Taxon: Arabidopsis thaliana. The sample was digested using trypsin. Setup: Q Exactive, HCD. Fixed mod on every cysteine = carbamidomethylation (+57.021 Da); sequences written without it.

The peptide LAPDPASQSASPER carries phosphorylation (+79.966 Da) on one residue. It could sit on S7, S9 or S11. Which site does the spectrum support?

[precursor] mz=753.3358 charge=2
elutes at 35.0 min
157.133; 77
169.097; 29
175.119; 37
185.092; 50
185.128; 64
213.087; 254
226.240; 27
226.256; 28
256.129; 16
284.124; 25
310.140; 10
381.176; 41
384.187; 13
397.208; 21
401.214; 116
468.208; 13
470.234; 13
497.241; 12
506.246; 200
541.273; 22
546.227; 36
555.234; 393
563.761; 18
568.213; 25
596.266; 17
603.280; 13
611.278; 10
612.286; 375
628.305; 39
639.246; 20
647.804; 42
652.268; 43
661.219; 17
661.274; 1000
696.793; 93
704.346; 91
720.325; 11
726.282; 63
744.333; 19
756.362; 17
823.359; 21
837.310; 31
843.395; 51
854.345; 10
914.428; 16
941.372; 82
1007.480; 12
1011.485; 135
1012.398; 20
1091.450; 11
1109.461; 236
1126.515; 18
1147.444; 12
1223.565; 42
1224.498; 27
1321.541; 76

S11 fits y(4)+ at 568.213 and y(5)+ at 639.246; the alternative, S9, fails to. S11, not S7, is consistent with y(4)+ at 568.213, y(5)+ at 639.246 and y(6)+ at 726.282. Answer: S11 (LAPDPASQSAS(+79.97)PER).

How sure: 99%
Assigned peaks:
ion	m/z
a(2)+	157.133
int. AP	169.097
y(1)+	175.119
int. PD-CO	185.092
b(2)+	185.128
int. PD	213.087
int. PAS	256.129
int. APD	284.124
int. PDP	310.140
int. APDP	381.176
y(3)-NH3+	384.187
b(4)+	397.208
y(3)+	401.214
int. PDPAS	468.208
y(4)-H3PO4+	470.234
y(10)-H3PO4++	506.246
y(5)-H3PO4+	541.273
y(10)-H2O++	546.227
y(10)++	555.234
y(11)-H3PO4++	563.761
y(4)+	568.213
int. PDPASQ	596.266
y(12)-H3PO4++	612.286
y(6)-H3PO4+	628.305
y(5)+	639.246
y(13)-H3PO4++	647.804
y(12)-H2O++	652.268
y(12)++	661.274
y(13)++	696.793
prec-H3PO4++	704.346
y(6)+	726.282
prec-H2O++	744.333
y(7)-H3PO4+	756.362
y(7)-NH3+	837.310
y(8)-H3PO4+	843.395
y(7)+	854.345
y(9)-H3PO4+	914.428
y(8)+	941.372
b(11)-H3PO4+	1007.480
y(10)-H3PO4+	1011.485
y(10)-H2O+	1091.450
y(10)+	1109.461
y(11)-H3PO4+	1126.515
y(12)-H3PO4+	1223.565
y(11)+	1224.498
y(12)+	1321.541